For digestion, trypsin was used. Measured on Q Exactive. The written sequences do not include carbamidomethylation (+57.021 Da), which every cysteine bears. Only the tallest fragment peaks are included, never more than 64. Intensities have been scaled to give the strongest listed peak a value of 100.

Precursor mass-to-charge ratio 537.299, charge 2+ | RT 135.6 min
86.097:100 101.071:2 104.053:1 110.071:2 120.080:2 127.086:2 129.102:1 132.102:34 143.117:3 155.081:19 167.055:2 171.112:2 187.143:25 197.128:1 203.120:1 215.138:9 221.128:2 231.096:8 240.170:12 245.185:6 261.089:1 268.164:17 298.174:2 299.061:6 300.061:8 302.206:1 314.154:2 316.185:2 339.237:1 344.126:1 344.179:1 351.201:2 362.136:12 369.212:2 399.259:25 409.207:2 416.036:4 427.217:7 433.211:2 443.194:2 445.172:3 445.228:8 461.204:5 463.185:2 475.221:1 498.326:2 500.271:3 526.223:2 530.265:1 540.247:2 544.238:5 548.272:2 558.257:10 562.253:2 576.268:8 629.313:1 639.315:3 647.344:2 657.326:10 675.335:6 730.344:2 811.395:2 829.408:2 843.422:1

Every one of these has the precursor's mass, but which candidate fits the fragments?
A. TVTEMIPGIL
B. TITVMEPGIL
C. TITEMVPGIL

Pick C, TITEMVPGIL.

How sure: 99%
Annotation:
- imm(L/I), 86.097
- imm(M), 104.053
- internal PG-CO, 127.086
- y1, 132.102
- internal GI-CO, 143.117
- internal PG, 155.081
- internal GI, 171.112
- a2, 187.143
- b2-H2O, 197.128
- b2, 215.138
- internal TE, 231.096
- y2, 245.185
- internal EM, 261.089
- internal PGI, 268.164
- b3-H2O, 298.174
- y3, 302.206
- b3, 316.185
- internal TEM-H2O, 344.126
- internal ITE, 344.179
- internal TEM, 362.136
- y4, 399.259
- b4-H2O, 427.217
- b4, 445.228
- internal TEMV, 461.204
- internal ITEM, 475.221
- y5, 498.326
- a5, 548.272
- b5-H2O, 558.257
- b5, 576.268
- a6, 647.344
- b6-H2O, 657.326
- b6, 675.335
- b8-H2O, 811.395
- b8, 829.408